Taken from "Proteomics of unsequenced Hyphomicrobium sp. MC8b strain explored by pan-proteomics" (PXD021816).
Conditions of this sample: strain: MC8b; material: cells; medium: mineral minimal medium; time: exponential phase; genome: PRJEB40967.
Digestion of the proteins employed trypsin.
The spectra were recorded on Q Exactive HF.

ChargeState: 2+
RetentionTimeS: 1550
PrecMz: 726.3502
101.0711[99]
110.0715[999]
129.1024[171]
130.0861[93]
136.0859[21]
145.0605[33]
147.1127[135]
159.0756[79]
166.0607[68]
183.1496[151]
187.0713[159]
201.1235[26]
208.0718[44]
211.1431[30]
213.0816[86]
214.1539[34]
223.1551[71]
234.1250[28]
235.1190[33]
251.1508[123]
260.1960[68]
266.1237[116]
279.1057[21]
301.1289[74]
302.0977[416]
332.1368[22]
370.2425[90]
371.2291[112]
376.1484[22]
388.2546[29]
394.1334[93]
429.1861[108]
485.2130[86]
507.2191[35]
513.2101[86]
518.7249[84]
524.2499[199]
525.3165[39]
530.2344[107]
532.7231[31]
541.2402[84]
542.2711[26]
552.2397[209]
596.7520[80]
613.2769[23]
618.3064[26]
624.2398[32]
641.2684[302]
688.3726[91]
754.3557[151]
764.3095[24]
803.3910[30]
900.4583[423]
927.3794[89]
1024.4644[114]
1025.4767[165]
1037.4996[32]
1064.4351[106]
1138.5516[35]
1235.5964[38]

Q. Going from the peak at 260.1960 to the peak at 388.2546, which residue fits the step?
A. They sit 128.0586 apart, and that matches glutamine (Q) (residue mass 128.0586).

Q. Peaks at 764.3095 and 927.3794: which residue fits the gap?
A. Gap 163.0699: tyrosine (Y), residue mass 163.0633.

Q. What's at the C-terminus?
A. It is lysine (K).

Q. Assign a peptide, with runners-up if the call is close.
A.
1) DADLHPDYHQIK (prob. 99%)

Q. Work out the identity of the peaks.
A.
| m/z | ion |
|---|---|
| 101.0711 | imm. Q |
| 110.0715 | imm. H |
| 129.1024 | y1-H2O |
| 130.0861 | y1-NH3 |
| 147.1127 | y1 |
| 159.0756 | a2 |
| 187.0713 | b2 |
| 223.1551 | internal LH-CO |
| 235.1190 | internal HP |
| 251.1508 | internal LH |
| 260.1960 | y2 |
| 266.1237 | internal HQ |
| 301.1289 | internal YH |
| 302.0977 | b3 |
| 370.2425 | y3-H2O |
| 371.2291 | y3-NH3 |
| 376.1484 | internal PDY |
| 388.2546 | y3 |
| 429.1861 | internal YHQ |
| 513.2101 | internal HPDY |
| 525.3165 | y4 |
| 532.7231 | b9 2+ |
| 542.2711 | internal YHQI |
| 552.2397 | b5 |
| 596.7520 | b10 2+ |
| 641.2684 | internal PDYHQ |
| 688.3726 | y5 |
| 764.3095 | b7 |
| 803.3910 | y6 |
| 900.4583 | y7 |
| 927.3794 | b8 |
| 1037.4996 | y8 |
| 1064.4351 | b9 |

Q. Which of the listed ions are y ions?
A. y1, y2, y3, y4, y5, y6, y7 and y8.